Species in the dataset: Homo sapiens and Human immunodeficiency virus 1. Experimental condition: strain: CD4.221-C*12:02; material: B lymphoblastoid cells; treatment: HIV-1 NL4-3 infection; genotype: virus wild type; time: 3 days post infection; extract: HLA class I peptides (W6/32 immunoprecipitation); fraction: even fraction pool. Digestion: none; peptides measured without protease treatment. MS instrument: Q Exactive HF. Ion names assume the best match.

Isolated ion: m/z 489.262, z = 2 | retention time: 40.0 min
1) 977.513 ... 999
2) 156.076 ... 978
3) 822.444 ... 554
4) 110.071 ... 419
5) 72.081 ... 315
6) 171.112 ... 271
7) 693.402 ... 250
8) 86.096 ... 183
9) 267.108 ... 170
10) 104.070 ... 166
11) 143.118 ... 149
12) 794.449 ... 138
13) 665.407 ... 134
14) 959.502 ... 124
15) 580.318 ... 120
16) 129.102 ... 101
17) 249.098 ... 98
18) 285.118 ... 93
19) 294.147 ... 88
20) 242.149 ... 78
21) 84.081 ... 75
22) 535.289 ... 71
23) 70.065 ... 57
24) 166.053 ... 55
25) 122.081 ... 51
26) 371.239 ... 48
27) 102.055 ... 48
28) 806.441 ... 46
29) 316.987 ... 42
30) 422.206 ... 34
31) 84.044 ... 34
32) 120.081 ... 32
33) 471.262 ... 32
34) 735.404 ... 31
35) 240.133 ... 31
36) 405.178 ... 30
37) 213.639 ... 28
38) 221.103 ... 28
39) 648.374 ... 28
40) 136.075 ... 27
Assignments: {"y1+": 156.076, "y2+": 285.118, "b6+": 580.318, "b7+": 693.402, "b8+": 822.444, "y2-H2O+": 267.108, "a1+": 84.044, "a7+": 665.407, "a8+": 794.449, "prec+": 977.513, "internal-VA-CO": 143.118, "internal-VA": 171.112, "V immonium": 72.081, "L/I immonium": 86.096, "E immonium": 102.055, "H immonium": 110.071}
Best hit: [-17.0265]-QAARVAIEH
Confidence in the match: 90%
Modifications: cyclisation to pyroglutamate on the N-terminus
Formula: C42H68N14O13
Explained intensity: 78%
From protein: T-complex protein 1 subunit epsilon (CCT5, P48643)
Measured neutral mass: 976.509 Da